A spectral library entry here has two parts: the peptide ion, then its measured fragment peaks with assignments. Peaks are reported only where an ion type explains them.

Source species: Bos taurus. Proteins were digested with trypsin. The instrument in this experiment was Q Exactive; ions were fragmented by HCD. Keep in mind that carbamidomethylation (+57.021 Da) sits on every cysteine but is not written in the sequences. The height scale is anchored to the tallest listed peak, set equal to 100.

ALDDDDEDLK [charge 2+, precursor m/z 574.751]
147.1127 37 "y1+",
157.1337 98 "a2+",
185.1287 29 "b2+",
260.1989 16 "y2+",
375.2242 9 "y3+",
504.2711 10 "y4+",
734.3308 13 "y6+",
849.3400 25 "y7+",
964.3728 100 "y8+"
ID confidence: secure, 99%

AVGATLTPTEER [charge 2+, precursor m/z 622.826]
143.1179 77 "a2+",
171.1127 44 "b2+",
175.1187 13 "y1+",
228.1344 48 "b3+",
271.1773 16 "a4+",
299.1701 19 "b4+",
304.1607 16 "y2+",
631.3044 100 "y5+",
732.3520 78 "y6+",
845.4379 50 "y7+",
946.4857 72 "y8+",
1074.5446 83 "y10+"
ID confidence: secure, 99%